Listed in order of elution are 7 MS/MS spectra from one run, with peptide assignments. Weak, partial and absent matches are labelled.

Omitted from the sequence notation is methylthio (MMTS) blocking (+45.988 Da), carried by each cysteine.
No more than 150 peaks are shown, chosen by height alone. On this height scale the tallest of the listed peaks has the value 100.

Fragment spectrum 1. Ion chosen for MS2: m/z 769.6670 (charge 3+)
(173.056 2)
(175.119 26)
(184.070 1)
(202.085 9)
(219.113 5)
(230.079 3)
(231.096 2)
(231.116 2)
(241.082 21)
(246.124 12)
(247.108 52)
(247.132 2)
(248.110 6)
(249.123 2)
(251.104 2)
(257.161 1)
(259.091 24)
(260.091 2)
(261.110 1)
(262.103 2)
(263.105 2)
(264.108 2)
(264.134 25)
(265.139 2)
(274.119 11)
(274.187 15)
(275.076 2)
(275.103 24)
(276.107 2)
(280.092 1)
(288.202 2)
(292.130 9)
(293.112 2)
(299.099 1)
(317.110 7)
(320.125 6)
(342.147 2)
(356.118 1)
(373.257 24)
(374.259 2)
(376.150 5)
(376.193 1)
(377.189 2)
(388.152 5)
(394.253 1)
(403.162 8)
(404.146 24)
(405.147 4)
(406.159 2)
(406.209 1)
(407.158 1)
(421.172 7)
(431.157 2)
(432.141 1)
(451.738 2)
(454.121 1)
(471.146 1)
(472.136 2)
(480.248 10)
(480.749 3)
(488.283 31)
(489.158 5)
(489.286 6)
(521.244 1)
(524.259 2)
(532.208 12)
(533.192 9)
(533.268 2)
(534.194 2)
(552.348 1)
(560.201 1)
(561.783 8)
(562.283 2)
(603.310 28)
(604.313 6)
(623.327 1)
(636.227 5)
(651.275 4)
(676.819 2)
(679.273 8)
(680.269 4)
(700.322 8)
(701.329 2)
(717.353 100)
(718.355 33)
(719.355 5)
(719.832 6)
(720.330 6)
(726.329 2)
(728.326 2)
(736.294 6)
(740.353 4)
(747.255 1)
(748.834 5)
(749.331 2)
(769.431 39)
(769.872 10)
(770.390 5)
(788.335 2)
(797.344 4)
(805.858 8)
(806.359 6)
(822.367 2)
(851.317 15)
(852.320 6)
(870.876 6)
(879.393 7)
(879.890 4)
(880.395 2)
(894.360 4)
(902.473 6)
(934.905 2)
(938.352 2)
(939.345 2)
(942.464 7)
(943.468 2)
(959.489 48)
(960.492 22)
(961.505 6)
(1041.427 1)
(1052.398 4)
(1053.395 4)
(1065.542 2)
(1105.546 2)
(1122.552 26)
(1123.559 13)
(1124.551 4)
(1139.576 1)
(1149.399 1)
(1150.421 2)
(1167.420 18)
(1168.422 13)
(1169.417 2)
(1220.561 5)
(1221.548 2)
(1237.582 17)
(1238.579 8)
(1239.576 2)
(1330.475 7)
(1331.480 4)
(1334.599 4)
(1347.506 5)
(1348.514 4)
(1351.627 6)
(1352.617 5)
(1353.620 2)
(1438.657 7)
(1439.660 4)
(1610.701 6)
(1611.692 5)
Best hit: QYEEFGDSNDYK(+114.04)NDDVVR (very likely)
Precursor mass error: +3.0 ppm | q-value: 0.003
Annotation: 173.056 GD internal, 175.119 y1, 230.079 ND internal, 231.096 EE-CO internal, 241.082 EE-H2O internal, 257.161 y2-NH3, 259.091 EE internal, 264.134 a2, 265.139 a2 isotope, 274.119 b2-H2O, 274.187 y2, 275.103 b2-NH3, 276.107 b2-NH3 isotope, 292.130 b2, 293.112 YE internal, 299.099 DSN-H2O internal, 317.110 DSN internal, 320.125 FGD internal, 373.257 y3, 374.259 y3 isotope, 388.152 EEF-H2O internal, 403.162 b3-H2O, 404.146 b3-NH3, 405.147 b3-NH3 isotope, 406.159 EEF internal, 406.209 YK(+114.04) internal, 407.158 FGDS internal, 421.172 b3, 480.248 y7++, 480.749 y7++ isotope, 488.283 y4, 489.286 y4 isotope, 532.208 b4-H2O, 533.192 b4-NH3, 534.194 b4-NH3 isotope, 561.783 y8++, 562.283 y8++ isotope, 603.310 y5, 604.313 y5 isotope, 679.273 b5-H2O, 700.322 y6-NH3, 701.329 y6-NH3 isotope, 717.353 y6, 718.355 y6 isotope, 719.355 y6 2nd isotope, 719.832 y11++, 720.330 y11++ isotope, 736.294 b6-H2O, 797.344 y13-NH3++, 805.858 y13++, 806.359 y13++ isotope, 851.317 b7-H2O, 852.320 b7-H2O isotope, 870.876 y14-NH3++, 879.393 y14++, 879.890 y14++ isotope, 880.395 y14++ 2nd isotope, 934.905 y15-H2O++, 938.352 b8-H2O, 942.464 y7-NH3, 943.468 y7-NH3 isotope, 959.489 y7, 960.492 y7 isotope, 1052.398 b9-H2O, 1053.395 b9-H2O isotope, 1122.552 y8, 1123.559 y8 isotope, 1167.420 b10-H2O, 1168.422 b10-H2O isotope, 1169.417 b10-H2O 2nd isotope, 1220.561 y9-NH3, 1237.582 y9, 1238.579 y9 isotope, 1239.576 y9 2nd isotope, 1334.599 y10-NH3, 1351.627 y10, 1438.657 y11, 1439.660 y11 isotope, 1610.701 y13, 1611.692 y13 isotope

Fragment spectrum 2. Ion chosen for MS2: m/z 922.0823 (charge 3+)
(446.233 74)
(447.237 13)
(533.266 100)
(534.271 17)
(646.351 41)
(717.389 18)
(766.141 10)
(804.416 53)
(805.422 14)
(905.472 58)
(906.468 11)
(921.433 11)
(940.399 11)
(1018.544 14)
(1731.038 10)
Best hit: ADQGPQDEVEATQM(+15.99)NDLTSAISPSSR as its M+1 isotope (likely); or ADQGPQDEVEATQM(+15.99)N(+0.98)DLTSAISPSSR (long shot)
The 1 Da shift has two readings: isotope or deamidation.
Annotation, taking the likeliest candidate: 446.233 y4, 447.237 y4 isotope, 533.266 y5, 534.271 y5 isotope, 646.351 y6, 717.389 y7, 804.416 y8, 805.422 y8 isotope, 905.472 y9, 906.468 y9 isotope, 940.399 b9, 1018.544 y10

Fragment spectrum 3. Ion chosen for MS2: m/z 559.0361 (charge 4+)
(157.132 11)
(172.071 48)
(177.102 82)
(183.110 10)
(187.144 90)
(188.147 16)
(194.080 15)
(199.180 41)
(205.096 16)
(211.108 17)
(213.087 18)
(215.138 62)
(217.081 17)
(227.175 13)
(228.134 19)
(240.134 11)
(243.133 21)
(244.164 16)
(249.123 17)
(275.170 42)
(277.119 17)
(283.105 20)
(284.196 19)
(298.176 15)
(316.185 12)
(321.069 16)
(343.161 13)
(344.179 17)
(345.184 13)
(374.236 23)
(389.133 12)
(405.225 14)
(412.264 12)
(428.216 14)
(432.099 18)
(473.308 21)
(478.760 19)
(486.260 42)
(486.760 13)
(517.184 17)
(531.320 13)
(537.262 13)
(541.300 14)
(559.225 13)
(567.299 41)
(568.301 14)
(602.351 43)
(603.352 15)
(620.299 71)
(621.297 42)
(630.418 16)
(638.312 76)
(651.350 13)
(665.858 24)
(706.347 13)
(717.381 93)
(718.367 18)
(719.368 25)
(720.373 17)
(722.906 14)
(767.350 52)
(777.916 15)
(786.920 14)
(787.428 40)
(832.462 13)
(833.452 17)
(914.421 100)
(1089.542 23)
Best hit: VQGNCIEILKDEKN(+0.98)EVVGAK (very likely)
Precursor mass error: +1.0 ppm | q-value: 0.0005
Annotation: 211.108 b2-NH3, 228.134 b2, 275.170 y3, 321.069 GNC internal, 374.236 y4, 473.308 y5, 478.760 y9-H2O++, 602.351 y6, 603.352 y6 isotope, 665.858 y12++, 717.381 y7, 777.916 y14-H2O++, 786.920 y14++, 1089.542 y10

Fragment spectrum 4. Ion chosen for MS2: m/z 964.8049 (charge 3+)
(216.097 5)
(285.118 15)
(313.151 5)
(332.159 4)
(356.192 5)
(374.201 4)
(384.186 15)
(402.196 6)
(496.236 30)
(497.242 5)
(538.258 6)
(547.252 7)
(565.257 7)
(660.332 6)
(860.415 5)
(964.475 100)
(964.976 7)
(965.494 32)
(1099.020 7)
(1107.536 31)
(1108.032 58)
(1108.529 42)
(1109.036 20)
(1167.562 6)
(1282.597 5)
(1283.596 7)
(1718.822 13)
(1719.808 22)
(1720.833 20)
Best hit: SGASVYIPPTAEPPKDN(+0.98)SNLSLDAYER (toss-up); or SGASVYIPPTAEPPKDNSNLSLDAYER as its M+1 isotope (long shot); or SGASVYIPPTAEPPKDNSN(+0.98)LSLDAYER (long shot)
Annotation, taking the likeliest candidate: 216.097 b3, 285.118 b4-H2O, 374.201 a5, 384.186 b5-H2O, 402.196 b5, 496.236 PPTAE internal, 497.242 PPTAE internal isotope, 538.258 y4, 547.252 b6-H2O, 565.257 b6, 660.332 b7-H2O, 860.415 y15++, 1099.020 y20-H2O++, 1108.032 y20++, 1108.529 y20++ isotope, 1109.036 y20++ 2nd isotope, 1167.562 y10, 1719.808 y15

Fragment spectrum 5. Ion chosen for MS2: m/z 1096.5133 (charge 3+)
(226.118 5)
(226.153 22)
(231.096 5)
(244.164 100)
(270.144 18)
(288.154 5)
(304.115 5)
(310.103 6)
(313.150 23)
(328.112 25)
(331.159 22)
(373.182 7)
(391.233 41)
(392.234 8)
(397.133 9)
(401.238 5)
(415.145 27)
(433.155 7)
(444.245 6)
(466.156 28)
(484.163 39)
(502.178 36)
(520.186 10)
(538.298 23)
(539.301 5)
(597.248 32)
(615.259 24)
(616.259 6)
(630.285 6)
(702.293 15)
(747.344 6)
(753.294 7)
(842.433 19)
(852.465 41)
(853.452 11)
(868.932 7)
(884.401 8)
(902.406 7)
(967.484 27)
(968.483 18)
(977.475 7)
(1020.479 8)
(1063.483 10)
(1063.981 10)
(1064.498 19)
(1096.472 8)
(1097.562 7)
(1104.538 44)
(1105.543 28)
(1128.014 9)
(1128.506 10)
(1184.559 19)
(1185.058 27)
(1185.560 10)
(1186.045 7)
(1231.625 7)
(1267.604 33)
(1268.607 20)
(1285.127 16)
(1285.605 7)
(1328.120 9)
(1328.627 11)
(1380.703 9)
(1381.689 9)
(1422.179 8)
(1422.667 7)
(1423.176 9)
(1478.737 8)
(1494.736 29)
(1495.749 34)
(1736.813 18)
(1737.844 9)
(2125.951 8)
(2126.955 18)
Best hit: ETDSSISSILESSDDNINLYHN(+0.98)SNIFFPK (likely); or ETDSSISSILESSDDNINLYHNSN(+0.98)IFFPK (long shot)
These differ only in where the modification sits.
Annotation, taking the likeliest candidate: 226.153 y2-H2O, 231.096 b2, 244.164 y2, 270.144 SSI-H2O internal, 288.154 SSI internal, 304.115 TDS internal, 328.112 b3-H2O, 391.233 y3, 392.234 y3 isotope, 401.238 ISSI internal, 415.145 b4-H2O, 433.155 b4, 502.178 b5-H2O, 520.186 b5, 538.298 y4, 539.301 y4 isotope, 615.259 b6-H2O, 616.259 b6-H2O isotope, 702.293 b7-H2O, 852.465 y7, 902.406 b9-H2O, 967.484 y8, 968.483 y8 isotope, 1063.483 y18++, 1063.981 y18++ isotope, 1104.538 y9, 1105.543 y9 isotope, 1128.014 y19++, 1128.506 y19++ isotope, 1184.559 y20++, 1185.058 y20++ isotope, 1185.560 y20++ 2nd isotope, 1267.604 y10, 1268.607 y10 isotope, 1328.120 y23++, 1328.627 y23++ isotope, 1380.703 y11, 1494.736 y12, 1495.749 y12 isotope, 2125.951 y18, 2126.955 y18 isotope

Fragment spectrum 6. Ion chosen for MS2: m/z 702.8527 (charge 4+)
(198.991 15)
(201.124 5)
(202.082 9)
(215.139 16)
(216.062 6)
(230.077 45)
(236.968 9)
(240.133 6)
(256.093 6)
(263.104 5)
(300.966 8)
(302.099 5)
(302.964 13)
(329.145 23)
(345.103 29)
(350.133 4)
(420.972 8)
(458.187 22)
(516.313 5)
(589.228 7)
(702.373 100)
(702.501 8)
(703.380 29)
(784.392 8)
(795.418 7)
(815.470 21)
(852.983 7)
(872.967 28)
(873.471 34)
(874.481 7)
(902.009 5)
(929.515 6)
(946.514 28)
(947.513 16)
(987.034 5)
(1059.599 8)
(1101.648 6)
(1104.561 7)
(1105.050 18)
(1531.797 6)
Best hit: NDVSAICSNLGVDEKDFQTAILRPR as its M+1 isotope (very likely)
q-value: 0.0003
Annotation: 202.082 a2, 230.077 b2, 329.145 b3, 872.967 y15++, 873.471 y15++ isotope, 929.515 y16++, 1101.648 y9, 1104.561 y19++

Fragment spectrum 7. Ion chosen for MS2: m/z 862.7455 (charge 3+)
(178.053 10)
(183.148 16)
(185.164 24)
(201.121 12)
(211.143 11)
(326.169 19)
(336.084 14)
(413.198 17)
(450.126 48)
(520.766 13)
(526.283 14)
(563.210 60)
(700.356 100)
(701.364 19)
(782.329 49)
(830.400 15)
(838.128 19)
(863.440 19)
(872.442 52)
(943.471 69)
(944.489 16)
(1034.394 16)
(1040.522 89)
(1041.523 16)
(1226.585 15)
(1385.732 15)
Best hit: MPVIEIN(+0.98)DQEQFTYLTTTAAGDK (long shot); or MPVIEINDQEQ(+0.98)FTYLTTTAAGDK (long shot); or MPVIEINDQ(+0.98)EQFTYLTTTAAGDK (long shot)
Annotation, taking the likeliest candidate: 520.766 y10++, 1040.522 y10, 1041.523 y10 isotope

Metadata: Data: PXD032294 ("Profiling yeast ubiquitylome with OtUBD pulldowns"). Sample from Saccharomyces cerevisiae. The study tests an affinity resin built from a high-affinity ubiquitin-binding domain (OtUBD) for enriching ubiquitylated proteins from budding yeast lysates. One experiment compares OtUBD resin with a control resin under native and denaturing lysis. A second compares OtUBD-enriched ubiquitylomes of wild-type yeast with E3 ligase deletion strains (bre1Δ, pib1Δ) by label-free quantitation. Sample details: material: whole cell lysate, affinity pulldown eluate; medium: YPD; time: mid-exponential phase. Protein digestion was performed with trypsin. Instrument used: Q Exactive.